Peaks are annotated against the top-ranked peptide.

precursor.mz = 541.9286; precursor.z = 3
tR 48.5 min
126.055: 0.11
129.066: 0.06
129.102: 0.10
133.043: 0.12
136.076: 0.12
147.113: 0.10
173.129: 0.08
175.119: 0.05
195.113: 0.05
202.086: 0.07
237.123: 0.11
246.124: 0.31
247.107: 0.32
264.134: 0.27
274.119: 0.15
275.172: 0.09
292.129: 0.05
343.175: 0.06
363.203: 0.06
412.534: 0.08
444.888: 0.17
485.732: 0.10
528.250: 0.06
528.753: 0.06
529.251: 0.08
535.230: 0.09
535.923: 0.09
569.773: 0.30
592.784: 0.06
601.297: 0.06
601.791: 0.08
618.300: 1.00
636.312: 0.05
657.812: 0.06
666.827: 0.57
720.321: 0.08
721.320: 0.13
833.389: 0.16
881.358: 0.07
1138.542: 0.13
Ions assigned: y1 +R at 175.119 | y4 +AC(cam)E at 535.230 | y7 +GQI at 833.389 | y8^2 +H at 485.732 | y10 +PA at 1138.542 | y10^2 at 569.773 | y11^2 +P at 618.300 | y11^3 at 412.534 | y12^2 +P at 666.827 | y12^3 at 444.888 | b2 +QY at 292.129 | b2-H2O at 274.119 | b6-H2O at 636.312 | a2 at 264.134 | p-H2O^3 at 535.923 | internal PP at 195.113 | internal PPPA at 363.203 | imm. C(cam) at 133.043 | imm. Y at 136.076
First choice: QYPPPAHGQIAC(cam)ER (more likely than not)
Precursor neutral mass: 1622.764 Da

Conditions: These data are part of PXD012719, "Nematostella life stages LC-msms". The specimen is from Nematostella vectensis. Digestion enzyme: trypsin. The fragmentation method was HCD, and the measurements were made on Q Exactive.